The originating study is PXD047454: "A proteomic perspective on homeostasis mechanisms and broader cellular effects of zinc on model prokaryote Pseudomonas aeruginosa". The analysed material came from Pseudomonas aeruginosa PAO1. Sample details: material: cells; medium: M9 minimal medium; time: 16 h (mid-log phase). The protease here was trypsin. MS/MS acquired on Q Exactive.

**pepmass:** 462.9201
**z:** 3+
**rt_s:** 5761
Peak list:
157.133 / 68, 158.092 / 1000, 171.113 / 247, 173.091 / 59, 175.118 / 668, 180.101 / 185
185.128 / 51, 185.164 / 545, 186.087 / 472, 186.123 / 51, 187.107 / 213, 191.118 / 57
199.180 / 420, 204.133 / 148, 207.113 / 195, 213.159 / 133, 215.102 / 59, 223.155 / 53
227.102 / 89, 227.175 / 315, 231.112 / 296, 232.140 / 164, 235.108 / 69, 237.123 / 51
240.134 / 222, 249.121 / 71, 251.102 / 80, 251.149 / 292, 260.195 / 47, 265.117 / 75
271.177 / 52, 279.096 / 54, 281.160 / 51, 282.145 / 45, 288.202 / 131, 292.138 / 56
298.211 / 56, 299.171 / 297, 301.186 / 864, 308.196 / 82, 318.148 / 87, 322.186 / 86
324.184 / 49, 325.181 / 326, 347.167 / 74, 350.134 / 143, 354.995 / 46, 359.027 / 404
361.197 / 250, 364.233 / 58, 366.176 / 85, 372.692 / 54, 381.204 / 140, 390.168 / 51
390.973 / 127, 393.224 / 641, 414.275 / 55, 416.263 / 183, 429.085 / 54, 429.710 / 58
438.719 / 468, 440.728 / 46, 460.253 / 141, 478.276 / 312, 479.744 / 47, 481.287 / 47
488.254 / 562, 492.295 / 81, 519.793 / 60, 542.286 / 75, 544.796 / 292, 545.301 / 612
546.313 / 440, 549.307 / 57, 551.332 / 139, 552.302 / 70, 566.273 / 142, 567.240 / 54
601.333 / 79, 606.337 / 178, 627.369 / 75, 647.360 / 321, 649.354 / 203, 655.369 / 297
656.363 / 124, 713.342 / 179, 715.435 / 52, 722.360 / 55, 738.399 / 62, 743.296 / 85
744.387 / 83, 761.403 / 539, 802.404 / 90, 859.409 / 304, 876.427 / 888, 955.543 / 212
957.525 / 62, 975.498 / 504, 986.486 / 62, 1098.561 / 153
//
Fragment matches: 158.092 (a2), 175.118 (y1), 186.087 (b2), 271.177 (a3), 281.160 (b3-H2O), 282.145 (b3-NH3), 298.211 (internal-ALL), 299.171 (b3), 324.184 (y5++), 361.197 (y2), 372.692 (y6-NH3++), 381.204 (y6++), 429.710 (y7-H2O++), 438.719 (y7++), 479.744 (y8-NH3++), 488.254 (y8++), 544.796 (y9++), 546.313 (y4), 601.333 (y10++), 647.360 (y5), 761.403 (y6), 859.409 (y7-NH3), 876.427 (y7), 975.498 (y8)
Match: NALLVDNTGKWR
Estimated confidence: 99%
Mods: none
Formula: C61H99N19O18
Theoretical neutral mass: 1385.7415 Da
Precursor mass error: -2.2 ppm
Cleavages seen: 9 of 11
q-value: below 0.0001
Protein match: Glyceraldehyde-3-phosphate dehydrogenase-like protein (gap2, Q02PG5)
Observed mass: 1385.738 Da
Stretches of unproven order: N1-A2, G9-K10
Further peaks fit a co-eluting peptide: AYDVESDGGVAFR, charge 3, m/z 462.55; its peaks: 235.108 (b2), 322.186 (y2), 350.134 (b3), 393.224 (y3), 492.295 (y4), 606.337 (y6)